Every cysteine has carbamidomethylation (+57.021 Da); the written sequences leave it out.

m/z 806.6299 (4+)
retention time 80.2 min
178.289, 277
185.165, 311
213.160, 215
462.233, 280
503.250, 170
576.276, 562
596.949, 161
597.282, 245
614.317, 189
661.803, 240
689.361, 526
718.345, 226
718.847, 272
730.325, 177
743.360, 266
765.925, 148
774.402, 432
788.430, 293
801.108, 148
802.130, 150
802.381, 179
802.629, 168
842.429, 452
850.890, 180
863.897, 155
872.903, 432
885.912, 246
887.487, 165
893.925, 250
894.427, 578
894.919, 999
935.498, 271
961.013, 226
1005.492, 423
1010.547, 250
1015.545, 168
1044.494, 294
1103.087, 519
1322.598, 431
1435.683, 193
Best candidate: DIKEQEVYMGEIPLMTDNGTFVINGTER and an aluminium ion in place of three protons (+23.958 Da), position not fixed by the fragments
Match confidence: tentative
Neutral mass: 3222.490 Da
Ions assigned:
- 185.165: internal VI-CO
- 213.160: internal VI
- 462.233: y4
- 503.250: b8(2+)
- 576.276: y5
- 597.282: b10(2+)
- 614.317: b5
- 661.803: b11(2+)
- 689.361: y6
- 718.345: b12(2+)
- 718.847: b12(2+) iso1
- 743.360: b6
- 788.430: y7
- 802.130: parent-H2O(4+)
- 802.381: parent-NH3(4+)
- 802.629: parent-NH3(4+) iso1
- 842.429: b7
- 885.912: y16-H2O(2+)
- 894.919: y16(2+)
- 935.498: y8
- 1005.492: b8
- 1044.494: y19(2+)
- 1322.598: b11
- 1435.683: b12

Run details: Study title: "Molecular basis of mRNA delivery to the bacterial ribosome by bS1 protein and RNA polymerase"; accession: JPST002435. Organism(s): Escherichia coli. Peptides were generated by digestion with trypsin. The instrument was Orbitrap Fusion Lumos, and the fragmentation method was HCD.